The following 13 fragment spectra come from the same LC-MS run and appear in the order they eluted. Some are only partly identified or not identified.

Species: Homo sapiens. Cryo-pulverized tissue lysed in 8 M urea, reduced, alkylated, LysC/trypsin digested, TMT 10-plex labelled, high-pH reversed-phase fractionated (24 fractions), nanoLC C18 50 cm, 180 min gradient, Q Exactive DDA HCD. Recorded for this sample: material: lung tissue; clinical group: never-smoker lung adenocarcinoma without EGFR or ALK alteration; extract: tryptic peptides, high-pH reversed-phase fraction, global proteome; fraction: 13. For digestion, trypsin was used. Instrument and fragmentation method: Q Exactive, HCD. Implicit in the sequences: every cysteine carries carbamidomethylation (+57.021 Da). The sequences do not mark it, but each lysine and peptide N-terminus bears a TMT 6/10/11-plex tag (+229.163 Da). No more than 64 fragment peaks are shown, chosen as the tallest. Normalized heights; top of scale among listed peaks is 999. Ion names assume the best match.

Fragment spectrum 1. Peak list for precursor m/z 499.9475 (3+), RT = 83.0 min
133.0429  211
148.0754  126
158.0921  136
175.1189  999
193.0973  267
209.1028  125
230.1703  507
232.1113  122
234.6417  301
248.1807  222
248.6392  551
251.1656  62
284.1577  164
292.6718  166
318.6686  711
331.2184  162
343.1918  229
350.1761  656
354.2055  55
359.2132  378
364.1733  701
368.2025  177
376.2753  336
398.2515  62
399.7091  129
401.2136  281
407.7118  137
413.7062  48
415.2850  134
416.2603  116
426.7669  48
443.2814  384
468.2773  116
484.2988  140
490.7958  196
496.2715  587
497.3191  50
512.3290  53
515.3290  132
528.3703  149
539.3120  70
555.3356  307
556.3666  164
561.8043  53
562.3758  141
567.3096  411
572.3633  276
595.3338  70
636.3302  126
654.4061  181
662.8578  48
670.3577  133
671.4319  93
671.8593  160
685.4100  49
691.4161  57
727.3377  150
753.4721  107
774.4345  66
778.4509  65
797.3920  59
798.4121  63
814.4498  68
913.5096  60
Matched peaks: [(175.1189, "y1"), (331.2184, "y2"), (251.1656, "y4^2+"), (572.3633, "y5"), (671.4319, "y6"), (359.2132, "b1"), (496.2715, "b2"), (248.6392, "b2^2+"), (567.3096, "b3"), (284.1577, "b3^2+"), (727.3377, "b4"), (364.1733, "b4^2+"), (413.7062, "b5^2+"), (158.0921, "y1-NH3"), (484.2988, "y4-NH3"), (555.3356, "y5-NH3"), (654.4061, "y6-NH3"), (753.4721, "y7-NH3"), (913.5096, "y8-NH3"), (468.2773, "a2"), (539.3120, "a3"), (209.1028, "internal HA"), (398.2515, "internal AGLR"), (133.0429, "immonium C(cam)"), (230.1703, "intact tag")]
What it could be:
1. EHACVVAGLRR isolated at M+1 99%
Mods: only the fixed ones | Protein's organism: Homo sapiens | Neutral mass: 1496.821 Da (M+1 peak)

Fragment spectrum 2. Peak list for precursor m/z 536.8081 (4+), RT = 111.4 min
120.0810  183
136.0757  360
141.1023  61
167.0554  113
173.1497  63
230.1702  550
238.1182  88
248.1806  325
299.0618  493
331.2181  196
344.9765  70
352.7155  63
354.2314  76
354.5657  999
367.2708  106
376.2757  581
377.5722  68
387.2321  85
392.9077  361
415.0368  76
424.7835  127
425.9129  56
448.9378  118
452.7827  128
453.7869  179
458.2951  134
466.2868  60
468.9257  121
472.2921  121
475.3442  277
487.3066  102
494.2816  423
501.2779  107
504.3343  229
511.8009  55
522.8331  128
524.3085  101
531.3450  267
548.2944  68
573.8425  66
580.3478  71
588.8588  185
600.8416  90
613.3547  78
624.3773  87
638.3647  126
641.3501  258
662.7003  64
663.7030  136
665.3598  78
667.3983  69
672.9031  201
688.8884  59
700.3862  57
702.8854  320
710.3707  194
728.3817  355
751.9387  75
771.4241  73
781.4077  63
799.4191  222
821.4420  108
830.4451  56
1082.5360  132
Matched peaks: [(376.2757, "y1"), (367.2708, "y2^2+"), (424.7835, "y3^2+"), (531.3450, "y5^2+"), (354.5657, "y5^3+"), (588.8588, "y6^2+"), (392.9077, "y6^3+"), (624.3773, "y7^2+"), (672.9031, "y8^2+"), (448.9378, "y8^3+"), (751.9387, "y10^2+"), (331.2181, "b1"), (494.2816, "b2"), (641.3501, "b3"), (728.3817, "b4"), (799.4191, "b5"), (1082.5360, "b8"), (522.8331, "y5-NH3^2+"), (580.3478, "y6-NH3^2+"), (710.3707, "b4-H2O"), (781.4077, "b5-H2O"), (466.2868, "a2"), (613.3547, "a3"), (700.3862, "a4"), (771.4241, "a5"), (120.0810, "immonium F"), (136.0757, "immonium Y"), (230.1702, "intact tag")]
What it could be:
1. TYFSAPAN[Deamidated]GRDKK isolated at M+1 90%
Mods: deamidation on N8 | Protein's organism: Homo sapiens | Neutral mass: 2143.203 Da (M+1 peak)

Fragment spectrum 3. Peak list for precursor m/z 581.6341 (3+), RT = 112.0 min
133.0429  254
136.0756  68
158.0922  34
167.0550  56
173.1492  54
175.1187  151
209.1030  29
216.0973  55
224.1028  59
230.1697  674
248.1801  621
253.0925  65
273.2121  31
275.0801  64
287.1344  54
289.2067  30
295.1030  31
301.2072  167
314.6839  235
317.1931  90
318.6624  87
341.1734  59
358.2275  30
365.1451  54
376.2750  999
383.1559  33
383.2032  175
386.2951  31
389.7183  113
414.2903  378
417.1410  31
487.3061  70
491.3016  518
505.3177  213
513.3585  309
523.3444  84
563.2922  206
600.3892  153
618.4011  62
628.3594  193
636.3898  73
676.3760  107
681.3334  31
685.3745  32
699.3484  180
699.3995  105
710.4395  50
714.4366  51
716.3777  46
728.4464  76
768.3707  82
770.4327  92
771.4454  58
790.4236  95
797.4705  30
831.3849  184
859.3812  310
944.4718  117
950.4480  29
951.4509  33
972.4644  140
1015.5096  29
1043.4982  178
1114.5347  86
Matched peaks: [(175.1187, "y1"), (317.1931, "y3"), (301.2072, "b1"), (414.2903, "b2"), (513.3585, "b3"), (600.3892, "b4"), (728.4464, "b5"), (158.0922, "y1-NH3"), (224.1028, "y4-NH3^2+"), (563.2922, "y5-CH4SO"), (676.3760, "y6-CH4SO"), (790.4236, "y7-CH4SO"), (950.4480, "y8-CH4SO"), (710.4395, "b5-H2O"), (273.2121, "a1"), (386.2951, "a2"), (133.0429, "immonium C(cam)"), (136.0756, "immonium Y"), (230.1697, "intact tag"), (951.4509, "y8-CH4SO isotope")]
What it could be:
1. ALVSQCNLYM[Oxidation]AAR isolated at M+1 90%
2. ALVSQCN[Deamidated]LYM[Oxidation]AAR 5%
Mods: oxidation on M10 | Protein's organism: Homo sapiens | Neutral mass: 1741.880 Da (M+1 peak)

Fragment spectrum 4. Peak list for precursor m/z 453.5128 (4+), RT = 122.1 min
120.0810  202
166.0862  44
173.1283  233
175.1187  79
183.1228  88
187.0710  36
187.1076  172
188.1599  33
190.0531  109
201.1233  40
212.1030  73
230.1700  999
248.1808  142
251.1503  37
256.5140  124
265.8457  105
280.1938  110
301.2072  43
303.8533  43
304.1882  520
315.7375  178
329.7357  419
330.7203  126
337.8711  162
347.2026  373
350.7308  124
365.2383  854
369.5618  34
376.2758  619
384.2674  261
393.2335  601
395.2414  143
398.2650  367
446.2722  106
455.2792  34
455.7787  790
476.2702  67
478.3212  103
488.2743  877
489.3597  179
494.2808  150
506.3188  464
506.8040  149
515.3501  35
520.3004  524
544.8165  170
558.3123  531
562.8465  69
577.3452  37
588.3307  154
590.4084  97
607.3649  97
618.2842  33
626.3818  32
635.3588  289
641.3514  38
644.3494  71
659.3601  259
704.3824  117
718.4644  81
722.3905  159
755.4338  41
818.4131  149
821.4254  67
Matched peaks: [(376.2758, "y1"), (330.7203, "y3^2+"), (395.2414, "y4^2+"), (488.2743, "y6^2+"), (544.8165, "y7^2+"), (588.3307, "y8^2+"), (393.2335, "b1"), (506.3188, "b2"), (635.3588, "b3"), (722.3905, "b4"), (515.3501, "y2-NH3"), (704.3824, "b4-H2O"), (365.2383, "a1"), (478.3212, "a2"), (607.3649, "a3"), (230.1700, "intact tag")]
What it could be:
1. YLESLGEEQRK isolated at M+1 90%
Mods: only the fixed ones | Protein's organism: Homo sapiens | Neutral mass: 1810.022 Da (M+1 peak)

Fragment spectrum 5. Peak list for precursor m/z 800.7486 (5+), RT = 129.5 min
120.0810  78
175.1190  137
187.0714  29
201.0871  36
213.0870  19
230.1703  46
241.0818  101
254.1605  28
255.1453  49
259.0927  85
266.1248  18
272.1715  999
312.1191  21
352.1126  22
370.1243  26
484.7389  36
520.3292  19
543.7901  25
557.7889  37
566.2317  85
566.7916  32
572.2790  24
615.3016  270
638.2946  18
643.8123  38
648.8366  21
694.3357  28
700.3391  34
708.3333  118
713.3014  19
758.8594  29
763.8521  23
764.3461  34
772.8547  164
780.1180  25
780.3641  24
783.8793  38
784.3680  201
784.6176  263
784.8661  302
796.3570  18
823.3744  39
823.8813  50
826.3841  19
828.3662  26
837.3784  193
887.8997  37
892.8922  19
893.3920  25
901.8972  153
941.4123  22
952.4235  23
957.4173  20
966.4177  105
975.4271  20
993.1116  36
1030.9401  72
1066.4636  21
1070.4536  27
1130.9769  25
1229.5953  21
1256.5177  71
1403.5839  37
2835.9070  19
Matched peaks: [(175.1190, "y1"), (272.1715, "y2"), (572.2790, "y5"), (700.3391, "y6"), (764.3461, "y13^2+"), (254.1605, "y2-H2O"), (255.1453, "y2-NH3"), (893.3920, "y15-H2O^2+"), (638.2946, "b9-NH3^2+"), (120.0810, "immonium F"), (230.1703, "intact tag")]
What it could be:
1. SSVM[Oxidation]RENENGEEEEEEAEFGEEDLFHQQGDPR isolated at M+2 50%
2. SSVM[Oxidation]RENEN[Deamidated]GEEEEEEAEFGEEDLFHQQGDPR isolated at M+1 10%
Neutral mass: 3998.707 Da (M+2 peak)

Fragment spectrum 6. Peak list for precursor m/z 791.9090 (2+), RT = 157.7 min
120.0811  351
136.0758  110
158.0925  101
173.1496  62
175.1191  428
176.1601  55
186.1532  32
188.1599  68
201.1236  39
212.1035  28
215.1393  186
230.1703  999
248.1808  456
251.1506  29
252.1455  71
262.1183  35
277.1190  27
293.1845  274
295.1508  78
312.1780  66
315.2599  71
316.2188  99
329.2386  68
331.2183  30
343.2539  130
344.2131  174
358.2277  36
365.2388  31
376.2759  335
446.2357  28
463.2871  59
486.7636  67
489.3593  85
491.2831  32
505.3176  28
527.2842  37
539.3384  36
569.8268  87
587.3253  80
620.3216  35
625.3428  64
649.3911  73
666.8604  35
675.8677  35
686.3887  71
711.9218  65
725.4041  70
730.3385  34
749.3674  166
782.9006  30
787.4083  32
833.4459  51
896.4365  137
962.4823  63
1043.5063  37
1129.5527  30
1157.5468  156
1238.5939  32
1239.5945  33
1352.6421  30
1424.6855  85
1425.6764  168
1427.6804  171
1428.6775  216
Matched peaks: [(175.1191, "y1"), (312.1780, "y2"), (833.4459, "y6"), (962.4823, "y7"), (1238.5939, "y9"), (344.2131, "b1"), (491.2831, "b2"), (620.3216, "b3"), (749.3674, "b4"), (896.4365, "b5"), (1043.5063, "b6"), (1157.5468, "b7"), (158.0925, "y1-NH3"), (295.1508, "y2-NH3"), (316.2188, "a1"), (463.2871, "a2"), (1129.5527, "a7"), (120.0811, "immonium F"), (230.1703, "intact tag"), (1239.5945, "y9 isotope")]
What it could be:
1. NFEEFFNLHR isolated at M+1 99%
Mods: only the fixed ones | Protein's organism: Homo sapiens | Neutral mass: 1581.803 Da (M+1 peak)

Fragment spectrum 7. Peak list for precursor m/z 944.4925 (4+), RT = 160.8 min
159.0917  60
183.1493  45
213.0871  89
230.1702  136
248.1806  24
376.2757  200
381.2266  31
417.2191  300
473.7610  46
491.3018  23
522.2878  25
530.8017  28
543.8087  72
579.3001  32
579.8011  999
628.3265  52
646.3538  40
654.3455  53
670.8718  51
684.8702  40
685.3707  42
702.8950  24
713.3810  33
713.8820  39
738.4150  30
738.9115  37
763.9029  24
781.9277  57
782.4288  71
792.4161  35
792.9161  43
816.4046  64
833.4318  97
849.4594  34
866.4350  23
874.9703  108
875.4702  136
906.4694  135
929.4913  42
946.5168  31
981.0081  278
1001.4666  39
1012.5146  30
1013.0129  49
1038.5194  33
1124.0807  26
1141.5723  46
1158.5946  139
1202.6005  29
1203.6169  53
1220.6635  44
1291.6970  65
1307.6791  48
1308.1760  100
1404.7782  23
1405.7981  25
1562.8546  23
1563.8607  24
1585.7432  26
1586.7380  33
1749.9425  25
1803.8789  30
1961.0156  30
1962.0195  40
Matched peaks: [(376.2757, "y1"), (491.3018, "y2"), (1220.6635, "y8"), (1291.6970, "y9"), (646.3538, "y9^2+"), (1404.7782, "y10"), (702.8950, "y10^2+"), (738.4150, "y11^2+"), (1562.8546, "y12"), (781.9277, "y12^2+"), (874.9703, "y13^2+"), (1961.0156, "y15"), (981.0081, "y15^2+"), (654.3455, "y15^3+"), (1038.5194, "y16^2+"), (1202.6005, "y20^2+"), (1307.6791, "y22^2+"), (833.4318, "b6"), (417.2191, "b6^2+"), (946.5168, "b7"), (473.7610, "b7^2+"), (522.2878, "b8^2+"), (1158.5946, "b9"), (579.8011, "b9^2+"), (628.3265, "b10^2+"), (684.8702, "b11^2+"), (713.3810, "b12^2+"), (763.9029, "b13^2+"), (792.4161, "b14^2+"), (906.4694, "b16^2+"), (1012.5146, "b18^2+"), (816.4046, "b6-NH3"), (929.4913, "b7-NH3"), (1141.5723, "b9-NH3"), (213.0871, "internal PD"), (159.0917, "immonium W"), (230.1702, "intact tag"), (685.3707, "b11^2+ isotope"), (713.8820, "b12^2+ isotope"), (738.9115, "y11^2+ isotope"), (782.4288, "y12^2+ isotope"), (792.9161, "b14^2+ isotope"), (875.4702, "y13^2+ isotope"), (1013.0129, "b18^2+ isotope"), (1308.1760, "y22^2+ isotope"), (1563.8607, "y12 isotope"), (1962.0195, "y15 isotope")]
What it could be:
1. STSRGDLPDPIGTGLDPDWSAIAATQCRLDK isolated at M+3 99%
Mods: only the fixed ones | Protein's organism: Homo sapiens | Neutral mass: 3773.941 Da (M+3 peak)

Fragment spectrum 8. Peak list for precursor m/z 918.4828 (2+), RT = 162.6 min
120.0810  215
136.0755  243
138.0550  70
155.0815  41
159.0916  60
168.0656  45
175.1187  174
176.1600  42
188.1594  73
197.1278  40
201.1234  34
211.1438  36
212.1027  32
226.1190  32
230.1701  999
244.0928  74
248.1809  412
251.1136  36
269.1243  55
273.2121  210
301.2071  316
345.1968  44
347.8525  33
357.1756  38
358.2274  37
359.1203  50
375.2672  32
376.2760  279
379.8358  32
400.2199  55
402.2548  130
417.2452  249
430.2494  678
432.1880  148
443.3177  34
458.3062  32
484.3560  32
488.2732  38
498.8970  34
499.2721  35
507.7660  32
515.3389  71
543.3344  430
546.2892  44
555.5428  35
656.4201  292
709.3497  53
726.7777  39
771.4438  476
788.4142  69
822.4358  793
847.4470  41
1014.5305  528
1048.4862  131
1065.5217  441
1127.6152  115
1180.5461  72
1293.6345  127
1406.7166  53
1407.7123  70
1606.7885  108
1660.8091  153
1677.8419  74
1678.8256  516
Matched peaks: [(417.2452, "y3"), (546.2892, "y4"), (709.3497, "y5"), (822.4358, "y6"), (1065.5217, "y8"), (1180.5461, "y9"), (1293.6345, "y10"), (1406.7166, "y11"), (301.2071, "b1"), (430.2494, "b2"), (543.3344, "b3"), (656.4201, "b4"), (771.4438, "b5"), (1014.5305, "b7"), (1127.6152, "b8"), (788.4142, "b11^2+"), (400.2199, "y3-NH3"), (1048.4862, "y8-NH3"), (273.2121, "a1"), (402.2548, "a2"), (515.3389, "a3"), (244.0928, "internal DQ"), (357.1756, "internal IDQ"), (359.1203, "internal DQD"), (136.0755, "immonium Y"), (230.1701, "intact tag"), (1407.7123, "y11 isotope")]
What it could be:
1. AEIIDQDLYERLE 99%
Mods: only the fixed ones | Protein's organism: Homo sapiens | Neutral mass: 1834.951 Da

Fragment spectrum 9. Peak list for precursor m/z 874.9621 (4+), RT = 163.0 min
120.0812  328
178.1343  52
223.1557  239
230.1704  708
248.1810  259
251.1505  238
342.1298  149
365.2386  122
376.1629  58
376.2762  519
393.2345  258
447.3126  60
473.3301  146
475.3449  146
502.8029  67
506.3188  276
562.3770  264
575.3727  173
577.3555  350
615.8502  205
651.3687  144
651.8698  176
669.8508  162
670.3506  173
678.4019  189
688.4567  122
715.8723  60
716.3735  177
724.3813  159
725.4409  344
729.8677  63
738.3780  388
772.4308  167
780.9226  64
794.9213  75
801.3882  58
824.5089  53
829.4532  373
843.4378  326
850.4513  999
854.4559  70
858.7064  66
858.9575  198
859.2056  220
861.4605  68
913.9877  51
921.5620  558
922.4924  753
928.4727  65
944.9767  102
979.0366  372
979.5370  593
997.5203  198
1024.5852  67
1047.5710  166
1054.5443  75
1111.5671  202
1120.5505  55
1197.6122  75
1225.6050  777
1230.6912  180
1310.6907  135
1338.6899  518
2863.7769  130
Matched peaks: [(376.2762, "y1"), (475.3449, "y2"), (562.3770, "y3"), (725.4409, "y4"), (824.5089, "y5"), (921.5620, "y6"), (861.4605, "y13^2+"), (393.2345, "b1"), (506.3188, "b2"), (577.3555, "b3"), (678.4019, "b4"), (850.4513, "b6"), (997.5203, "b7"), (1054.5443, "b8"), (1111.5671, "b9"), (1225.6050, "b10"), (1338.6899, "b11"), (738.3780, "b12^2+"), (794.9213, "b13^2+"), (944.9767, "b15^2+"), (1230.6912, "y9-CH4SO"), (829.4532, "y13-CH4SO^2+"), (729.8677, "b12-NH3^2+"), (365.2386, "a1"), (1197.6122, "a10"), (1310.6907, "a11"), (858.7064, "p-CH4SO^4+"), (223.1557, "internal LH-CO"), (251.1505, "internal LH"), (376.1629, "internal FGGN"), (120.0812, "immonium F"), (230.1704, "intact tag"), (858.9575, "p-CH4SO^4+ isotope"), (859.2056, "p-CH4SO^4+ 2nd isotope")]
What it could be:
1. YLATGDFGGNLHIWNLEAPEM[Oxidation]PVYSVK isolated at M+1 80%
2. YLATGDFGGNLHIWNLEAP[Oxidation]EMPVYSVK isolated at M+1 10%
Protein's organism: Homo sapiens | Neutral mass: 3495.819 Da (M+1 peak)

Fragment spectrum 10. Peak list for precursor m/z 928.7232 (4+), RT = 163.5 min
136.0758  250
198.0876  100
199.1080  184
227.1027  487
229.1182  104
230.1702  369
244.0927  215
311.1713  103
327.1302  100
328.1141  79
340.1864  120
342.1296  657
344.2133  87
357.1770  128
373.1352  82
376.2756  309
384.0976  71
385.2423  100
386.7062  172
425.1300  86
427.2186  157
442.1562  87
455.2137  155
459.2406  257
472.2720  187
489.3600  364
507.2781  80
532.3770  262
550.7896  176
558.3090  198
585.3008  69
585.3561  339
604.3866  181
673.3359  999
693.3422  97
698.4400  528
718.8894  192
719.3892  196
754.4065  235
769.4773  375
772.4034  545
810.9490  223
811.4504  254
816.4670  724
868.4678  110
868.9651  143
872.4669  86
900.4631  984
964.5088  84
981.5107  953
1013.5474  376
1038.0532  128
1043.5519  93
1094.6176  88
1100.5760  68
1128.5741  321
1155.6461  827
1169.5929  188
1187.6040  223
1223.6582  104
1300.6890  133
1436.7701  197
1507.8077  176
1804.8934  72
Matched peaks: [(376.2756, "y1"), (532.3770, "y2"), (1094.6176, "y7"), (1223.6582, "y8"), (1436.7701, "y11"), (718.8894, "y11^2+"), (1507.8077, "y12"), (754.4065, "y12^2+"), (810.9490, "y13^2+"), (868.4678, "y14^2+"), (981.5107, "y16^2+"), (1038.0532, "y17^2+"), (344.2133, "b1"), (459.2406, "b2"), (558.3090, "b3"), (673.3359, "b4"), (772.4034, "b5"), (900.4631, "b6"), (1013.5474, "b7"), (1128.5741, "b8"), (964.5088, "y6-NH3"), (872.4669, "a6"), (1100.5760, "a8"), (199.1080, "internal PE-CO"), (227.1027, "internal PE"), (229.1182, "internal ID"), (244.0927, "internal DQ"), (340.1864, "internal LPE"), (342.1296, "internal PED"), (357.1770, "internal QID"), (373.1352, "internal DQE"), (455.2137, "internal LPED"), (136.0758, "immonium Y"), (230.1702, "intact tag"), (719.3892, "y11^2+ isotope"), (811.4504, "y13^2+ isotope"), (868.9651, "y14^2+ isotope")]
What it could be:
1. NDVDVQIDQESYLPEDIAGGVEIYNGDRK isolated at M+2 99%
Mods: only the fixed ones | Protein's organism: Homo sapiens | Neutral mass: 3710.864 Da (M+2 peak)

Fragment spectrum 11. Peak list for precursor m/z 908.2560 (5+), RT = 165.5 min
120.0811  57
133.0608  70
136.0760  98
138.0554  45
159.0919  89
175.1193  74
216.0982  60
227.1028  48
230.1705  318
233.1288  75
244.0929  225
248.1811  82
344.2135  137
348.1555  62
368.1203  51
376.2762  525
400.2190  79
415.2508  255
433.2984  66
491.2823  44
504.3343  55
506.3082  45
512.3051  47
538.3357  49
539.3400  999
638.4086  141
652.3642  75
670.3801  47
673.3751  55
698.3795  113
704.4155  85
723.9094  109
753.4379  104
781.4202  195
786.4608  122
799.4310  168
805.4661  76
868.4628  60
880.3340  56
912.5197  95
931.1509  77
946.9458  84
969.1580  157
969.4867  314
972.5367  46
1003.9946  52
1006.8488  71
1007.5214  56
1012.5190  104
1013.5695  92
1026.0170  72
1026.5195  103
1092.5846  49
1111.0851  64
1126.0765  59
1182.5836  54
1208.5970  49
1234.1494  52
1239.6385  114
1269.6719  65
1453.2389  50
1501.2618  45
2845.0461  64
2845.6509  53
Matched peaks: [(376.2762, "y1"), (539.3400, "y2"), (638.4086, "y3"), (753.4379, "y4"), (868.4628, "y5"), (1012.5190, "y7"), (1208.5970, "y30^3+"), (344.2135, "b1"), (415.2508, "b2"), (512.3051, "b3"), (698.3795, "b4"), (799.4310, "b5"), (912.5197, "b6"), (1013.5695, "b7"), (1111.0851, "b17^2+"), (1234.1494, "b19^2+"), (1269.6719, "b20^2+"), (1453.2389, "b23^2+"), (969.1580, "b23^3+"), (1006.8488, "b24^3+"), (781.4202, "b5-H2O"), (1501.2618, "b24-NH3^2+"), (216.0982, "internal SAG"), (227.1028, "internal PE"), (348.1555, "internal PYS"), (368.1203, "internal HDD"), (120.0811, "immonium F"), (136.0760, "immonium Y"), (159.0919, "immonium W"), (230.1705, "intact tag"), (969.4867, "b23^3+ isotope")]
What it could be:
1. NAPWTLTPEFLAEHRIDFVAHDDIPYSSAGSDDVYK isolated at M+2 99%
Mods: only the fixed ones | Protein's organism: Homo sapiens | Neutral mass: 4536.244 Da (M+2 peak)

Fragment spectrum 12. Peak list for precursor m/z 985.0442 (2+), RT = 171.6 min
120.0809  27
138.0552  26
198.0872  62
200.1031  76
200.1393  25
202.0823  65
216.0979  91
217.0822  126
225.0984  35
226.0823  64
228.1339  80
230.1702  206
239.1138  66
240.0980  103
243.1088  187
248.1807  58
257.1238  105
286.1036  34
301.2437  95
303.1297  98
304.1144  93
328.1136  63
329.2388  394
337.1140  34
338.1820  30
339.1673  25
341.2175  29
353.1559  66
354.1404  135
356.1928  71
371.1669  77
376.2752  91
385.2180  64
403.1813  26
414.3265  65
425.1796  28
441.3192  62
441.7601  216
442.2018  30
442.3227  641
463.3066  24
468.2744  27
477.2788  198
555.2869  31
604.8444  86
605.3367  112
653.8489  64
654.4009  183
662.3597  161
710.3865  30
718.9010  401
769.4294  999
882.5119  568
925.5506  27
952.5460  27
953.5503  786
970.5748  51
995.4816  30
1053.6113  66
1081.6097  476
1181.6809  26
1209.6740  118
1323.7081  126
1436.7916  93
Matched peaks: [(329.2388, "b1"), (442.3227, "b2"), (654.4009, "b4"), (769.4294, "b5"), (882.5119, "b6"), (953.5503, "b7"), (1081.6097, "b8"), (1209.6740, "b9"), (1323.7081, "b10"), (1436.7916, "b11"), (216.0979, "y2-H2O"), (217.0822, "y2-NH3"), (303.1297, "y3-H2O"), (304.1144, "y3-NH3"), (403.1813, "y4-NH3"), (301.2437, "a1"), (414.3265, "a2"), (925.5506, "a7"), (1053.6113, "a8"), (200.1031, "internal AQ"), (200.1393, "internal NL-CO"), (202.0823, "internal SN"), (228.1339, "internal NL"), (243.1088, "internal QN"), (257.1238, "internal QQ"), (328.1136, "internal PDD"), (341.2175, "internal NLI"), (356.1928, "internal QNL"), (371.1669, "internal QQN"), (442.2018, "internal AQQN"), (230.1702, "intact tag")]
What it could be:
1. VIPDDLAQQNLIVSNT 99%
Mods: only the fixed ones | Protein's organism: Homo sapiens | Neutral mass: 1968.074 Da

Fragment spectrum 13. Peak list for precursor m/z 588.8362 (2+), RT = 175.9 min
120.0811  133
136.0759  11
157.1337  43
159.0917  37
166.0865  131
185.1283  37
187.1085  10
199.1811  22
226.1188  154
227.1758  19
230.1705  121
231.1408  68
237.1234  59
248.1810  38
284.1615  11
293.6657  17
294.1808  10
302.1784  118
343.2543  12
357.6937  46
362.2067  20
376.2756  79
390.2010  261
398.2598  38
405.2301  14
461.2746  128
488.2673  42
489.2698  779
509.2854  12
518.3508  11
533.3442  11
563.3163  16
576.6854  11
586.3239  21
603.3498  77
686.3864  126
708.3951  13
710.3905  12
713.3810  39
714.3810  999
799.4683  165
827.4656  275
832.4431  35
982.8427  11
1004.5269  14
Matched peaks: [(166.0865, "y1"), (237.1234, "y2"), (390.2010, "b1"), (489.2698, "b2"), (586.3239, "b3"), (714.3810, "b4"), (827.4656, "b5"), (362.2067, "a1"), (461.2746, "a2"), (686.3864, "a4"), (799.4683, "a5"), (157.1337, "internal IA-CO"), (185.1283, "internal IA"), (199.1811, "internal II-CO"), (226.1188, "internal PQ"), (227.1758, "internal II"), (120.0811, "immonium F"), (230.1705, "intact tag")]
What it could be:
1. CVPQIIAF 99%
Mods: only the fixed ones | Protein's organism: Homo sapiens | Neutral mass: 1175.658 Da